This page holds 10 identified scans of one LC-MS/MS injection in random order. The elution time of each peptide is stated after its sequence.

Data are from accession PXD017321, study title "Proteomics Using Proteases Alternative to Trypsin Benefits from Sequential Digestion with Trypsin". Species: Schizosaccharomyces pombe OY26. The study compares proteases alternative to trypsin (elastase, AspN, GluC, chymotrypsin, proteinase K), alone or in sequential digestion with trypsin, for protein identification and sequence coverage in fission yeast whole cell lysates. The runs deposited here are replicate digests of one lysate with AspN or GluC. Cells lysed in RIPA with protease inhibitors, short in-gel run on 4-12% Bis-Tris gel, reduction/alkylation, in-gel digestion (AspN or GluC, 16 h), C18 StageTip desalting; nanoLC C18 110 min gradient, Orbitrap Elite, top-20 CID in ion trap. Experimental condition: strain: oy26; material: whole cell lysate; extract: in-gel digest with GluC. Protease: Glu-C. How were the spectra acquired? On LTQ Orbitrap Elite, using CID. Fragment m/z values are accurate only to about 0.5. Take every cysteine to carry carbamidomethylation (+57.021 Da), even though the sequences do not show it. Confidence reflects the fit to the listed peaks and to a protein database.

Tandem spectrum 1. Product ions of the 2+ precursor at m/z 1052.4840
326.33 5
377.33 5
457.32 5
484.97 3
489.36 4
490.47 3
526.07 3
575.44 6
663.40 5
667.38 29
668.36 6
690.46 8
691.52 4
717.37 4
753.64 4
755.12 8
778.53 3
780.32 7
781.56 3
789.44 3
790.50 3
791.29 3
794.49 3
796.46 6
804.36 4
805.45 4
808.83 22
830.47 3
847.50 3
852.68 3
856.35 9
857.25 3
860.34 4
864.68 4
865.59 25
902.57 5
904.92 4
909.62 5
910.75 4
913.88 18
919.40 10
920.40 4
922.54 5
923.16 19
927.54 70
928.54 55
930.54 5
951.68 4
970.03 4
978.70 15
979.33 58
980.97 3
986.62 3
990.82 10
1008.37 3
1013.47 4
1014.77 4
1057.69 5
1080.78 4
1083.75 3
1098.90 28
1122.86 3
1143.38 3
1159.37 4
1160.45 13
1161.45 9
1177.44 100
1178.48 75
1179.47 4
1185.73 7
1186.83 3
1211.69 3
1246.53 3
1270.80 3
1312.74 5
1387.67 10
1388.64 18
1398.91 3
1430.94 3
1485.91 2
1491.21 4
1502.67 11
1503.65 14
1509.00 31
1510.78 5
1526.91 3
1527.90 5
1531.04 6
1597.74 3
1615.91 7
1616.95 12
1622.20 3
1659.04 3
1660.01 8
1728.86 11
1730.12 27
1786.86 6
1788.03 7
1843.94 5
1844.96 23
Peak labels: y4 (489.36); b5 (575.44); b6 (690.46); b6 M+1 (691.52); y6 (717.37); b7 (804.36); y7 (830.47); y8-H2O (909.62); b8 (919.40); b8 M+1 (920.40); y8 (927.54); b10-NH3 (1160.45); b10-NH3 M+1 (1161.45); b10 (1177.44); b10 M+1 (1178.48); y10 (1185.73); y10 M+1 (1186.83); a11 (1246.53); b12 (1387.67); b13 (1502.67); b14-H2O (1597.74); b15 (1728.86); y15 (1786.86); y15 M+1 (1788.03); b16 (1843.94)
Best candidate: AFVQEDNDEEPLDLLDIE
Conf.: 99%
RT (min): 131.9

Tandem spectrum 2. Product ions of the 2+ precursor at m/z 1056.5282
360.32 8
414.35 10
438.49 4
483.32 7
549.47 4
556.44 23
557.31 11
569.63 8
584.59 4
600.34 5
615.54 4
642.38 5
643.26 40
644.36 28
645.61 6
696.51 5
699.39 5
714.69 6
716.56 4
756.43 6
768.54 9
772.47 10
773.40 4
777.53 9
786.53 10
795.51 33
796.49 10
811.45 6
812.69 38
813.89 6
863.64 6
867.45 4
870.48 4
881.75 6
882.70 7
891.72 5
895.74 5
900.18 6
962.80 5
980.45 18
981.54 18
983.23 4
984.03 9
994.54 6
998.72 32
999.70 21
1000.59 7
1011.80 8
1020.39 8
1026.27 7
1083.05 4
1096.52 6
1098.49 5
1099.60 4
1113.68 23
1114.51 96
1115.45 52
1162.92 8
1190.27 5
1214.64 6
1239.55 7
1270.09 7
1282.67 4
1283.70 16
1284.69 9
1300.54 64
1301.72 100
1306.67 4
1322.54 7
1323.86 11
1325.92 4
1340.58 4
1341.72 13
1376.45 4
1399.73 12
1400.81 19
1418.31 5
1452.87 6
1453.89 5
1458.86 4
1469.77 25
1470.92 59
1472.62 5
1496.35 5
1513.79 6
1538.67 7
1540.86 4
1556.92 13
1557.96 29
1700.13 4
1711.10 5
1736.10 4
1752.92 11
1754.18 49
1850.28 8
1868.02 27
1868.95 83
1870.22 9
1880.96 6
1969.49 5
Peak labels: y3 (360.32); b4 (414.35); y5 (556.44); y5 M+1 (557.31); b5 (600.34); y6 (643.26); b6-NH3 (696.51); y7 (772.47); y7 M+1 (773.40); b7-NH3 (795.51); b7-NH3 M+1 (796.49); b7 (812.69); y8-H2O (867.45); b8-H2O (881.75); b8-NH3 (882.70); b9-H2O (980.45); b9-NH3 or y9-H2O (981.54); b9 (998.72); b10 (1113.68); y10 (1114.51); y10 M+1 (1115.45); y12-H2O (1282.67); y12-NH3 (1283.70); y12-NH3 M+1 (1284.69); y12 (1300.54); b12-NH3 (1323.86); y13 (1399.73); b13-NH3 (1452.87); b13-NH3 M+1 (1453.89); b13 (1469.77); b14 (1556.92); b16-NH3 (1736.10); b16 (1752.92); b17 (1868.02)
Best candidate: VLSNWIVSVDNLESPVDPE
Conf.: 99%
RT (min): 131.0

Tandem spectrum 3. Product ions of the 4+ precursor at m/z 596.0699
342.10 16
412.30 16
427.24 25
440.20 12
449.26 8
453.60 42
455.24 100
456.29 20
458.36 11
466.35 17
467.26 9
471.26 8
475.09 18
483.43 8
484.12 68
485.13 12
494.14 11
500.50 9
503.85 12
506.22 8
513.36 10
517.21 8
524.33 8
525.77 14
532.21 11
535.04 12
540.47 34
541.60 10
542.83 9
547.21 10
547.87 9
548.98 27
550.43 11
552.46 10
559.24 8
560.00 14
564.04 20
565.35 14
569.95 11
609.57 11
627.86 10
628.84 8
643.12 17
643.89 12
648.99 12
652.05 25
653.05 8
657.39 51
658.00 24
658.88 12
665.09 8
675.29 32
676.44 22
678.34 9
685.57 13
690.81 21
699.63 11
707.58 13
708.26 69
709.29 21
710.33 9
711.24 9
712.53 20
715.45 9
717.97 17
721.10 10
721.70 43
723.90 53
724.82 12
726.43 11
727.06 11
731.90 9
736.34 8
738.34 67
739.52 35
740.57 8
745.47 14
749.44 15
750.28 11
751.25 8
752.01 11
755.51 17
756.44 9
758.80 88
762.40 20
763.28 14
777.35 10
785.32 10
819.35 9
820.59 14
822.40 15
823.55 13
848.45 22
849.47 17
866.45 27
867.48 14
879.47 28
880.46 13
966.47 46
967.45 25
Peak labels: b3 (342.10); b4 (455.24); b4 M+1 (456.29); b9^2+ or y9^2+ (484.12); y10^2+ (540.47); y5-NH3 (559.24); b12^2+ (652.05); y12^2+ (657.39); y6 (675.29); b13^2+ or y13^2+ (708.26); b7 (738.34); b7 M+1 (739.52); b14^2+ (752.01); y14^2+ (758.80); y7 (822.40); b8-H2O (848.45); b8 (866.45); b8 M+1 (867.48); y8 (879.47); y8 M+1 (880.46); y9 (966.47)
Best candidate: GRQIPGEKTTYAISGFVRSKGE
Conf.: 99%
RT (min): 62.8

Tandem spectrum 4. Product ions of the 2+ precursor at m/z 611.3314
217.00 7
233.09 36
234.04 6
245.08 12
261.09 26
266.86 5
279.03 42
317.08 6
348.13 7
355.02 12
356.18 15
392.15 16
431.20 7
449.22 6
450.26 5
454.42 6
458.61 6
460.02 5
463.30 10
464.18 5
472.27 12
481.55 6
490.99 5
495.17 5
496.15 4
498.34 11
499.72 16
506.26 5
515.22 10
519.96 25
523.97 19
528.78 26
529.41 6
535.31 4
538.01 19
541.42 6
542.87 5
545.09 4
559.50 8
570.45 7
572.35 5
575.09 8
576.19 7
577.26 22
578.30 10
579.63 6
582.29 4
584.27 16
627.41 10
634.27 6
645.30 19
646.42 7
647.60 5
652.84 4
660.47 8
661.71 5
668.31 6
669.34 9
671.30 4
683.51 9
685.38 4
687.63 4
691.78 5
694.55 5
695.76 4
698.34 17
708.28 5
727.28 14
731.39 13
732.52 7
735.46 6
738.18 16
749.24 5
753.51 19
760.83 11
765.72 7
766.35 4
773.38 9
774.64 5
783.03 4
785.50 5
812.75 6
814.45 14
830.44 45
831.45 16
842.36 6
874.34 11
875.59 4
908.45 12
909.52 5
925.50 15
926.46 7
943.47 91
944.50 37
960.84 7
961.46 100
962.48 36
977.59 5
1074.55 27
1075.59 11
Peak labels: a2 (233.09); b2 (261.09); y2 (279.03); b3 (348.13); y3 (392.15); b4-H2O (431.20); b4 (449.22); b9^2+ or y9-H2O^2+ (472.27); y10^2+ or b10^2+ (538.01); b5 (577.26); b5 M+1 (578.30); b6 (634.27); y6 (645.30); y6 M+1 (646.42); b7 (731.39); b7 M+1 (732.52); y7 (773.38); b8 (830.44); b8 M+1 (831.45); y8 (874.34); b9-H2O (925.50); b9 (943.47); b9 M+1 (944.50); y9 (961.46); y9 M+1 (962.48); y10 or b10 (1074.55)
Best candidate: FLSTKGPVLME
Conf.: 99%
RT (min): 81.9

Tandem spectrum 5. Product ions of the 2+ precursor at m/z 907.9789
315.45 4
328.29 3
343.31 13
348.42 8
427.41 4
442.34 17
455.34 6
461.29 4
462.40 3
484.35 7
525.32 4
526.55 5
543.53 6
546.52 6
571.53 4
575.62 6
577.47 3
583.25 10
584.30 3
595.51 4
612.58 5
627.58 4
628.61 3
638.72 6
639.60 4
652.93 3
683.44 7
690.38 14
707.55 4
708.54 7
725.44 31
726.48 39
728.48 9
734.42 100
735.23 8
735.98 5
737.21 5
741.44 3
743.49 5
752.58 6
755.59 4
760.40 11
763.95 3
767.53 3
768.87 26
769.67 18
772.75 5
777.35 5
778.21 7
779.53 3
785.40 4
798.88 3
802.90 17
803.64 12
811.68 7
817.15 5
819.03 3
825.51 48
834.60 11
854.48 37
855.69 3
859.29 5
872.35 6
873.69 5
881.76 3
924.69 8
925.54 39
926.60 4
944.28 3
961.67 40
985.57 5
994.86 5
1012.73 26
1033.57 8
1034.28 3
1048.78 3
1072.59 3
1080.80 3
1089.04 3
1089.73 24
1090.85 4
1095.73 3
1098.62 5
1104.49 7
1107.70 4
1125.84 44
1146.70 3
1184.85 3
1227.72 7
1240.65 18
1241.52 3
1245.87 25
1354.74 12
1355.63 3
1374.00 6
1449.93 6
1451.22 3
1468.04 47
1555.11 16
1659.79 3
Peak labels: a4 (315.45); b4 (343.31); y3 (348.42); b5 (442.34); y4 (461.29); y5 (575.62); b7 (627.58); y6 (690.38); b8-H2O (708.54); b8 (726.48); b15^2+ (734.42); y7 (803.64); b17^2+ or y17-H2O^2+ (834.60); b9 (854.48); b10 (925.54); b10 M+1 (926.60); y9 (961.67); b11 (1012.73); y10-NH3 (1072.59); y10 (1089.73); y10 M+1 (1090.85); b12-H2O (1107.70); b12 (1125.84); y12-H2O (1227.72); b13 (1240.65); b13 M+1 (1241.52); y12 (1245.87); b14 (1354.74); b14 M+1 (1355.63); y13 (1374.00); b15-H2O (1449.93); b15 (1468.04); b16 (1555.11)
Best candidate: [+42.0106]-SAAAVKGVQASLDNLSLE
Conf.: 99%
RT (min): 117.3

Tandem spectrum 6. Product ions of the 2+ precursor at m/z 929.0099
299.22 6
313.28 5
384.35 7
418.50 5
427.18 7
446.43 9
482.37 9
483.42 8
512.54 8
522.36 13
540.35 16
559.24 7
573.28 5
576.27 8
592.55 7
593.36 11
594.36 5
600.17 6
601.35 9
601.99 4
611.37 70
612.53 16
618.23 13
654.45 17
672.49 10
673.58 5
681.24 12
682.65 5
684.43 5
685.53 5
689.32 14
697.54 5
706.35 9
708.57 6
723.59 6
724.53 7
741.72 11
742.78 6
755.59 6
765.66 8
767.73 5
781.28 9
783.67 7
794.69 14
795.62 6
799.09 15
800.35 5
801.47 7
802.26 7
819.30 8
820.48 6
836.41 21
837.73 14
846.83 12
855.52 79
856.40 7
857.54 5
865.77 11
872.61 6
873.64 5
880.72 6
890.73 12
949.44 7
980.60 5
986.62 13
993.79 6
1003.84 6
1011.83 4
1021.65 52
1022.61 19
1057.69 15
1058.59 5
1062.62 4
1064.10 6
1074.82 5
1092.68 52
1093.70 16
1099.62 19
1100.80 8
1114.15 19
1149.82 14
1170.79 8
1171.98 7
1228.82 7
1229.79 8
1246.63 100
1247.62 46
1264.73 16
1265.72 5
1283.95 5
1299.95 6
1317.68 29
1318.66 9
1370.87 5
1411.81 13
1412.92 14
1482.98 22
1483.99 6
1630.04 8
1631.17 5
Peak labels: b3 (299.22); b4 (427.18); b5-H2O (522.36); b5 (540.35); y5-NH3 (576.27); b6-H2O or y5 (593.36); b6 (611.37); b6 M+1 (612.53); b7 (708.57); b16^2+ (799.09); y8-NH3 (819.30); y8 (836.41); b17^2+ (855.52); y9 (949.44); b10 (1021.65); b10 M+1 (1022.61); y10 (1062.62); b11-H2O (1074.82); b11 (1092.68); b11 M+1 (1093.70); b12 (1149.82); y12 (1246.63); y12 M+1 (1247.62); b13 (1264.73); b13 M+1 (1265.72); y13 (1317.68); y13 M+1 (1318.66); b14 (1411.81); b14 M+1 (1412.92); b15 (1482.98); b15 M+1 (1483.99); y16 (1630.04); y16 M+1 (1631.17)
Best candidate: VQAKIAPSLLAGDFANLE
Conf.: 99%
RT (min): 107.3

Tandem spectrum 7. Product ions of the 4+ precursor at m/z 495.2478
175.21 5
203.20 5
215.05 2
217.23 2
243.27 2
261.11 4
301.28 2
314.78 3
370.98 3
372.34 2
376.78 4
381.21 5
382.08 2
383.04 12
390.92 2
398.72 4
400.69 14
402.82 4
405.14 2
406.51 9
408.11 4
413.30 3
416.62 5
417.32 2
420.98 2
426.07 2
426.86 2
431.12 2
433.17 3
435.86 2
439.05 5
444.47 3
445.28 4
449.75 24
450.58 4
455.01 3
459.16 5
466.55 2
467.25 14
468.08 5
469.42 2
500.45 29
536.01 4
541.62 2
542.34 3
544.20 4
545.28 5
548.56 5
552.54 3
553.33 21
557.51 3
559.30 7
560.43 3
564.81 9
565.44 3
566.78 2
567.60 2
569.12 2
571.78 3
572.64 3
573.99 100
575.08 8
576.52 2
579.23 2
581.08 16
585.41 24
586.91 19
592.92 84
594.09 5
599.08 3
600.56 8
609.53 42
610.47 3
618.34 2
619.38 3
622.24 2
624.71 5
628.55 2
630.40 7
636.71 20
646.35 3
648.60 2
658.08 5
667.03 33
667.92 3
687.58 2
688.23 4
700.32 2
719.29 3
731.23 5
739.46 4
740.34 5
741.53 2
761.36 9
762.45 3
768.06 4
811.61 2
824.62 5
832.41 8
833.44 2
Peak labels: y2 (261.11); y10^3+ (383.04); y7^2+ or y11^3+ (406.51); y8^2+ (449.75); y9^2+ (500.45); b5 (545.28); y10-H2O^2+ (564.81); y10^2+ (573.99); y16^3+ (592.92); y11-H2O^2+ (600.56); y11^2+ (609.53); y17^3+ (636.71); b6 (646.35); y12^2+ (667.03); y6 (740.34); y6 M+1 (741.53); b7 (761.36); b7 M+1 (762.45); b8 (832.41); b8 M+1 (833.44)
Best candidate: AMKITTDAFTSAGERHIE
Conf.: 99%
RT (min): 66.8

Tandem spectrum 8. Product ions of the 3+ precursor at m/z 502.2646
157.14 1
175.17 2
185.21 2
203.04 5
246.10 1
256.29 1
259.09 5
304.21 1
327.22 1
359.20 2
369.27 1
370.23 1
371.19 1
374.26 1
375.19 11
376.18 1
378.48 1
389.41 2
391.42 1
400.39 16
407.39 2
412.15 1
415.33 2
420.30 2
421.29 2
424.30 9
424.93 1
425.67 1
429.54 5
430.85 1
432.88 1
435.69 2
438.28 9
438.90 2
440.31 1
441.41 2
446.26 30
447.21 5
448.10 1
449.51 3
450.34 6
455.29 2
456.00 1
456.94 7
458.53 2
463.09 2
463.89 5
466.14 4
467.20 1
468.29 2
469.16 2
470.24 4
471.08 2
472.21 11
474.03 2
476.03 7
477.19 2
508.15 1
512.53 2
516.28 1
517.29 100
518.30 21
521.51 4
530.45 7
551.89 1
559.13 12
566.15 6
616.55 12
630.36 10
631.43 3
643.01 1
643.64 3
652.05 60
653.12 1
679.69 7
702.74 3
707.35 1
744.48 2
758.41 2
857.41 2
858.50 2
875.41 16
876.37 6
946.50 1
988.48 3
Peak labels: b2 (203.04); y5^2+ (259.09); y3 (375.19); y3 M+1 (376.18); y8^2+ or b8^2+ (438.28); y4 (446.26); y4 M+1 (447.21); y5 (517.29); y5 M+1 (518.30); b10^2+ (530.45); y10^2+ (559.13); y11^2+ (616.55); y6 or b6 (630.36); y12^2+ (652.05); b7 (744.48); y8 or b8 (875.41); b9 (988.48)
Best candidate: TTADLKNMIAAARE
Conf.: 99%
RT (min): 73.4

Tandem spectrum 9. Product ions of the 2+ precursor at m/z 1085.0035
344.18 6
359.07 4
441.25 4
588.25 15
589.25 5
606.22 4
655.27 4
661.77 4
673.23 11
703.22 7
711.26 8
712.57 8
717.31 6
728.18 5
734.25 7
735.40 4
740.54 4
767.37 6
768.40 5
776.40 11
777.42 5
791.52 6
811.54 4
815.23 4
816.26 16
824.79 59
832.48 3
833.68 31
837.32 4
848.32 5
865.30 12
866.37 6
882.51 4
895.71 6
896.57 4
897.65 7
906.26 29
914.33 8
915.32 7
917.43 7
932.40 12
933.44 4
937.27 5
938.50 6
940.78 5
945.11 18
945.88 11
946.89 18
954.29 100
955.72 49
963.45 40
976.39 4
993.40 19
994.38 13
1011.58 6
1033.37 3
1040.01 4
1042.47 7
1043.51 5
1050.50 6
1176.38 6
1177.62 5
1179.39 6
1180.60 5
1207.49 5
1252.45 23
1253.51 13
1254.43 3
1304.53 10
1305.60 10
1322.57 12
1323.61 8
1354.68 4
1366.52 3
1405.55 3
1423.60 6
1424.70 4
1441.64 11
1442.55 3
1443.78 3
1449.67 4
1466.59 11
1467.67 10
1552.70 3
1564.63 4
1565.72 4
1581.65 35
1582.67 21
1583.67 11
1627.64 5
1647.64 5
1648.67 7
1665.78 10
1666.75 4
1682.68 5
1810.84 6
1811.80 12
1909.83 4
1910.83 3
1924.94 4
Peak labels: y3 (359.07); y5 (588.25); y5 M+1 (589.25); y6 (703.22); b6-NH3 (711.26); b6 (728.18); y7 (816.26); a7 (837.32); b7-NH3 (848.32); b7 (865.30); b7 M+1 (866.37); y8 (917.43); y17^2+ (955.72); b8-NH3 (976.39); b8 (993.40); b8 M+1 (994.38); b9-NH3 (1033.37); b9 (1050.50); y11 (1176.38); b11 (1252.45); b11 M+1 (1253.51); y12 (1304.53); y12 M+1 (1305.60); y13-H2O (1423.60); y13 (1441.64); y13 M+1 (1442.55); b13-NH3 (1449.67); b13 (1466.59); b13 M+1 (1467.67); b14-NH3 (1564.63); b14-NH3 M+1 (1565.72); b14 (1581.65); b14 M+1 (1582.67); y14 (1627.64); b15-NH3 (1665.78); b15-NH3 M+1 (1666.75); b15 (1682.68); b16 (1810.84); y17 (1909.83); y17 M+1 (1910.83); b17 (1924.94)
Best candidate: VCPANWHKGSDTIDTKNPE
Conf.: 99%
RT (min): 51.4

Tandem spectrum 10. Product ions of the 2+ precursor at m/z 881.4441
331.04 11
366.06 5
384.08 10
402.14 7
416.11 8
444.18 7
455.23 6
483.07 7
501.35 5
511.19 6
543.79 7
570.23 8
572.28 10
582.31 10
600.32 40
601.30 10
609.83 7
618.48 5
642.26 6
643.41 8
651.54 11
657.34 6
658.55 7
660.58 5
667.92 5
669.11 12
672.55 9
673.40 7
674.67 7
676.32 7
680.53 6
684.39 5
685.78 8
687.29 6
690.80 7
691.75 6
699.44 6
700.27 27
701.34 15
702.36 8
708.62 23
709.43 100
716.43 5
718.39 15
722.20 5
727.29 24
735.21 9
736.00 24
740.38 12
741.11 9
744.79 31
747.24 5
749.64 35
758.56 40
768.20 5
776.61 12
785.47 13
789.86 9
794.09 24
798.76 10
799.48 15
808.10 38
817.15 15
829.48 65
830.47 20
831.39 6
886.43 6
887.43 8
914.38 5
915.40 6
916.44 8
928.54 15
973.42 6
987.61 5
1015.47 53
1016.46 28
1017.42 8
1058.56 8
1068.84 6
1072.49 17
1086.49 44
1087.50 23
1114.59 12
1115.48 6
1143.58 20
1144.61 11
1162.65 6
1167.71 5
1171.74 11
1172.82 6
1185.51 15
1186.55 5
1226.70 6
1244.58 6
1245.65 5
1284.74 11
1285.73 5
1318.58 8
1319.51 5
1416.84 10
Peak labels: b4 (331.04); a5 (416.11); b5 (444.18); a6 (572.28); b6-H2O (582.31); b6 (600.32); y7 (676.32); b7-NH3 (684.39); b7 (701.34); b7 M+1 (702.36); y14^2+ (716.43); y8 (747.24); b16^2+ (758.56); b17^2+ (808.10); b8 (829.48); b8 M+1 (830.47); b9 (886.43); y10-H2O (915.40); b10 (1015.47); b10 M+1 (1016.46); a11 (1058.56); b11 (1086.49); b11 M+1 (1087.50); b12 (1143.58); b12 M+1 (1144.61); y12 (1162.65); b13-H2O (1226.70); b13 (1244.58); b13 M+1 (1245.65); y13 (1318.58); y13 M+1 (1319.51)
Best candidate: GAAMIRTKGEAGTGDVVE
Conf.: 99%
RT (min): 53.5